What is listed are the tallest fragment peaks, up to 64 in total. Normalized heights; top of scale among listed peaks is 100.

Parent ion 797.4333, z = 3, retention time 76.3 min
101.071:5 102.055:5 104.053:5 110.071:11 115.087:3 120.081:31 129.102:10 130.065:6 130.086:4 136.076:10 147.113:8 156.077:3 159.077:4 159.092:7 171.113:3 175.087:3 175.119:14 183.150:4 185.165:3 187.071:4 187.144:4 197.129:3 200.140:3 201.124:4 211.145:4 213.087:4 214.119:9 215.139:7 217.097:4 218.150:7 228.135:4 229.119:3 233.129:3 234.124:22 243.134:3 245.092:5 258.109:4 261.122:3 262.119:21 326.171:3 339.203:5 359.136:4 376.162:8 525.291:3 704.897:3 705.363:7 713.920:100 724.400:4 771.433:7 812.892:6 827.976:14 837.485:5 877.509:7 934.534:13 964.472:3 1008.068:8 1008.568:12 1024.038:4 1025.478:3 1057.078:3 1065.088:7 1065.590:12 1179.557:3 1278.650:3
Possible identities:
1) NFNFNVLDPYIVRPVAVAWR (prob. 90%)
Modifications: none
Calculated mass: 2389.2695 Da
Mass error: +3.6 ppm
Explained intensity: 67%
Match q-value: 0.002
Precursor neutral mass: 2389.278 Da
Cleavage: one end was not made by the enzyme
Residues the ladder does not order: N1-F2, P9-W19
Fragment ions: 713.920 = y12^2; 120.081 = immonium F; 234.124 = a2; 262.119 = b2; 827.976 = y14^2; 175.119 = y1; 934.534 = y16^2; 1065.590 = y18^2+i; 1008.568 = y17^2+i; 136.076 = immonium Y; 214.119 = internal NV; 1008.068 = y17^2; 376.162 = b3; 1065.088 = y18^2; 159.092 = immonium W; 877.509 = y15^2; 771.433 = y13^2; 245.092 = b2-17; 201.124 = internal LD-28; 213.087 = internal DP; 359.136 = b3-17; 171.113 = internal VA; 326.171 = internal LDP; 197.129 = internal PV; 261.122 = internal PY; 229.119 = internal LD; 233.129 = internal PY-28

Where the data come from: Proteolysis was carried out with trypsin. Fragmentation used: HCD.